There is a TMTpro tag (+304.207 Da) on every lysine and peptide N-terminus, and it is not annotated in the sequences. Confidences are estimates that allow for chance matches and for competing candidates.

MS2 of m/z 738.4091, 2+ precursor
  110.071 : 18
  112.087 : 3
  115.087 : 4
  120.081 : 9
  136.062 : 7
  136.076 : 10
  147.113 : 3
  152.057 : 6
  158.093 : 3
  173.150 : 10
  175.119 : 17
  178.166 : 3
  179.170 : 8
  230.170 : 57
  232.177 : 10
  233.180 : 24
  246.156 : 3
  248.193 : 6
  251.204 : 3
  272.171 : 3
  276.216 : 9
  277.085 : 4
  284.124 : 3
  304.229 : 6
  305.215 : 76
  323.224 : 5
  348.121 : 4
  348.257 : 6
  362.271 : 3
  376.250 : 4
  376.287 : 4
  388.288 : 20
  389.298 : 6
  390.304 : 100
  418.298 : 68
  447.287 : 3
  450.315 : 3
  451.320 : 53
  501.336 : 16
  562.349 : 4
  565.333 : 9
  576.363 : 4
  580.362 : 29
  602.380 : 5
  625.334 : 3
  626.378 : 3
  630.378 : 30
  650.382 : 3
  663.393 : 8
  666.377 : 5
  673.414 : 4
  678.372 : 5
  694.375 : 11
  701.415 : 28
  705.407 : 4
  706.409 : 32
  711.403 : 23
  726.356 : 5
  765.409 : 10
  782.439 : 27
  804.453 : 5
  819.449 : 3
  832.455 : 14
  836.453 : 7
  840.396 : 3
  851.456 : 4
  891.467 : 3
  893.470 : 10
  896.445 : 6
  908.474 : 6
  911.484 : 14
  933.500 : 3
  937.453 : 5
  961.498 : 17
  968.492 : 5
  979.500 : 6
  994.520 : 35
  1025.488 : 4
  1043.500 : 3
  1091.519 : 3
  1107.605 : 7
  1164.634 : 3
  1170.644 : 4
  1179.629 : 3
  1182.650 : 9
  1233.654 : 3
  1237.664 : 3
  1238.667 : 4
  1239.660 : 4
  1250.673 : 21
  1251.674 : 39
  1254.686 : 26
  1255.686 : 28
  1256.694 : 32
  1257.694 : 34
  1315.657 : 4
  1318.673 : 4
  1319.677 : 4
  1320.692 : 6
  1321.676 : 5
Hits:
* IM[Oxidation]EAMEK, probability 99%
PTMs: oxidation on M2
Elemental formula: C51[13C]14H112N10[15N]4O19S2
Precursor mass error: +1.1 ppm
Matched intensity: 50%
From protein: Peptidyl-prolyl cis-trans isomerase NIMA-interacting 4 (PIN4, Q9Y237)
Protein's organism: Homo sapiens
Stretches of unproven order: none
Matched peaks:
ion	m/z
a(1)	390.30
cleaved tag	305.22
b(1)	418.30
y(1)	451.32
y(6)-CH4SO	994.52
precursor-CH4SO++	706.41
b(3)-CH4SO	630.38
y(2)	580.36
b(4)-CH4SO	701.42
y(4)	782.44
y(3)	711.40
b(6)-CH4SO	961.50
b(2)-CH4SO	501.34
b(5)-CH4SO	832.46
y(5)	911.48
b(3)	694.38
y(5)-H2O	893.47
b(4)	765.41
b(2)	565.33
b(5)	896.45
a(3)	666.38
y(2)-H2O	562.35
b(6)	1025.49
internal-M[Oxidation]EA	348.12

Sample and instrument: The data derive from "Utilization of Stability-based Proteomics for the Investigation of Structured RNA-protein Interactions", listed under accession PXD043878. Sample: Homo sapiens. The protease used was trypsin. Instrument used: Orbitrap Exploris 480. Fragmentation used: HCD.